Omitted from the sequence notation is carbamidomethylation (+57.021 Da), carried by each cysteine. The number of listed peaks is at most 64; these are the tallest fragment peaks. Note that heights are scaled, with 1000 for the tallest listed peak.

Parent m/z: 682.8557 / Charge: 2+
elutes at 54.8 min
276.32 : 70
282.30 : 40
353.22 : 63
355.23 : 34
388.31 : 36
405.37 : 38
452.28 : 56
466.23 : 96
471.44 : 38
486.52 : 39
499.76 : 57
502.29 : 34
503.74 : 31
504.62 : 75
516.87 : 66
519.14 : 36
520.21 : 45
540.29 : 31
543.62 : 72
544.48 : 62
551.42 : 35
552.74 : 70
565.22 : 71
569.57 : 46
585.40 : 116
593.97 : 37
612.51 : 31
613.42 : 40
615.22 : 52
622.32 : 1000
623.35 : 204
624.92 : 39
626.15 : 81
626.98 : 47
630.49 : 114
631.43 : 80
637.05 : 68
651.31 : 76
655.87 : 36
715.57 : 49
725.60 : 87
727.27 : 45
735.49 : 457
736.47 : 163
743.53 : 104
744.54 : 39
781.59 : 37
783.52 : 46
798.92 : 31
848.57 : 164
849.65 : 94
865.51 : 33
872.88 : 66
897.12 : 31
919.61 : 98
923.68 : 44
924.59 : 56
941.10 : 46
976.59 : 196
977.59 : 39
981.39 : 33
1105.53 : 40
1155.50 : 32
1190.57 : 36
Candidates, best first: {"LFQGALLGCETR": 0.99}
Calculated monoisotopic mass: 1363.6918 Da
Error: +3.7 ppm
Share of listed intensity explained: 59%
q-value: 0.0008
Measured neutral mass: 1363.697 Da
Peaks accounted for:
276.32 : 70 "y2"
282.30 : 40 "?"
353.22 : 63 "?"
355.23 : 34 "?"
388.31 : 36 "y3-NH3"
405.37 : 38 "y3"
452.28 : 56 "?"
466.23 : 96 "?"
471.44 : 38 "?"
486.52 : 39 "?"
499.76 : 57 "?"
502.29 : 34 "?"
503.74 : 31 "?"
504.62 : 75 "?"
516.87 : 66 "?"
519.14 : 36 "?"
520.21 : 45 "?"
540.29 : 31 "?"
543.62 : 72 "?"
544.48 : 62 "?"
551.42 : 35 "?"
552.74 : 70 "?"
565.22 : 71 "y4"
569.57 : 46 "?"
585.40 : 116 "?"
593.97 : 37 "?"
612.51 : 31 "b6-H2O"
613.42 : 40 "b6-NH3"
615.22 : 52 "?"
622.32 : 1000 "y5"
623.35 : 204 "y5 M+1"
624.92 : 39 "?"
626.15 : 81 "?"
626.98 : 47 "?"
630.49 : 114 "b6"
631.43 : 80 "?"
637.05 : 68 "?"
651.31 : 76 "?"
655.87 : 36 "?"
715.57 : 49 "a7"
725.60 : 87 "b7-H2O"
727.27 : 45 "?"
735.49 : 457 "y6"
736.47 : 163 "y6 M+1"
743.53 : 104 "b7"
744.54 : 39 "b7 M+1"
781.59 : 37 "?"
783.52 : 46 "b8-NH3"
798.92 : 31 "?"
848.57 : 164 "y7"
849.65 : 94 "y7 M+1"
865.51 : 33 "?"
872.88 : 66 "?"
897.12 : 31 "?"
919.61 : 98 "y8"
923.68 : 44 "?"
924.59 : 56 "?"
941.10 : 46 "?"
976.59 : 196 "y9"
977.59 : 39 "y9 M+1"
981.39 : 33 "?"
1105.53 : 40 "?"
1155.50 : 32 "?"
1190.57 : 36 "?"

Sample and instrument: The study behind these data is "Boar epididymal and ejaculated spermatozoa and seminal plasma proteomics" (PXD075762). Source organism: Sus scrofa domesticus. The sample: strain: Pietrain; material: epididymal spermatozoa; health: mature fertile; fraction: gel band 18; extract: SDS extraction, SDS-PAGE in-gel tryptic digest. The protein sample was treated with trypsin for digestion. How were the spectra acquired? On LTQ Orbitrap Velos, using CID. Fragment masses are of low resolution, good to about 0.5 m/z.